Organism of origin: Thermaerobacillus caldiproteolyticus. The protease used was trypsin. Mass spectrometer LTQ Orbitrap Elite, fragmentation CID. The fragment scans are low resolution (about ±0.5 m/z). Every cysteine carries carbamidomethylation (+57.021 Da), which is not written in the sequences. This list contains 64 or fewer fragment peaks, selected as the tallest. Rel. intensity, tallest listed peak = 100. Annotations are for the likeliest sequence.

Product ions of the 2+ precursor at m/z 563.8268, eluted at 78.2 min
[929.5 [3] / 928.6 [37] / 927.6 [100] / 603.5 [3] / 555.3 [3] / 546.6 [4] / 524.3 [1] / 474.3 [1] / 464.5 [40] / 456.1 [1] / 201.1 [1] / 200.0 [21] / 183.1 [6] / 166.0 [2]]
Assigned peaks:
183.1  b2-NH3
200.0  b2
464.5  y8++
474.3  y4
524.3  b5
603.5  y5
927.6  y8
928.6  y8 13C
Ranking:
- AQPNIETILK [high, 90%]
Mods: none
Error: -0.3 ppm
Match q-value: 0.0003
Source protein: Iron complex transport system substrate-binding protein (HNR31_001418, A0A7V9Z5X2)
Residues: 119-128
Protein's organism: Thermaerobacillus caldiproteolyticus